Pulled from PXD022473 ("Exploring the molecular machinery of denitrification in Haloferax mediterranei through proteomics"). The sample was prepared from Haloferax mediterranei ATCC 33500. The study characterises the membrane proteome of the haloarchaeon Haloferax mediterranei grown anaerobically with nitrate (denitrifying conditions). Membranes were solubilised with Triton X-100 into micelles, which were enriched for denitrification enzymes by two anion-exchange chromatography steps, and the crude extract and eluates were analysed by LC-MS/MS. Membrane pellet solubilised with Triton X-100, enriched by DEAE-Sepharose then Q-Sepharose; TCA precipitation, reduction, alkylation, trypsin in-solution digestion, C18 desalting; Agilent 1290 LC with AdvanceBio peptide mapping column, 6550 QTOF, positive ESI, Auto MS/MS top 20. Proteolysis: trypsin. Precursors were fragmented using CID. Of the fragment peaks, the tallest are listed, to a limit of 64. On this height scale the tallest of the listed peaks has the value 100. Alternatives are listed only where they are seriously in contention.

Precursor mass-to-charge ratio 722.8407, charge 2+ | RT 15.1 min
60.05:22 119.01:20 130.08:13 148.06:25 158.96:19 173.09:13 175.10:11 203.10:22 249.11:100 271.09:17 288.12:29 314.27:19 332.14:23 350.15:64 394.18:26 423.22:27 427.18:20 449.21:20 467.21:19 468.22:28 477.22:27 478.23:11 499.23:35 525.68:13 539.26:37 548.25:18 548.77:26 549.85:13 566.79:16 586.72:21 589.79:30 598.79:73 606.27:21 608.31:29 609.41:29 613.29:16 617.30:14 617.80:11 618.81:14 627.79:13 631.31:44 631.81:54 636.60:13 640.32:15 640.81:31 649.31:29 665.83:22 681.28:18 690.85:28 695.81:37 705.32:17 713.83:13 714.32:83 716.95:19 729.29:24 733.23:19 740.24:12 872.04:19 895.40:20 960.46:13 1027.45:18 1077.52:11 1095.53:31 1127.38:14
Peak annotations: 148.06 = y1+ +E | 249.11 = y2+ +T | 350.15 = y3+ +T | 173.09 = b2+ +AT | 895.40 = b8+ | 1095.53 = b10+ +TV | 598.79 = b11++ +T | 649.31 = b12++ +T | 332.14 = y3-H2O+ | 627.79 = y11-H2O++ | 1077.52 = b10-H2O+ | 539.26 = b10-H2O++ | 589.79 = b11-H2O++ | 640.32 = b12-H2O++ | 713.83 = prec-H2O++ | 714.32 = prec-NH3++ | 477.22 = internal HTHT
Likeliest peptide: ATM(ox)VHTHTTVTTE (highly likely)
Formula: C59H97N17O23S
Calculated monoisotopic mass: 1443.6664 Da
Precursor error: +0.3 ppm
Cleavages seen: 5 of 12
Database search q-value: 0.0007
Protein: DUF4399 domain-containing protein (HFX_1494, I3R4P2)
Position in protein: 279-291
Taxon: Haloferax mediterranei
Observed mass: 1443.667 Da
Stretches of unproven order: A1-T2, M3-T8, T9-V10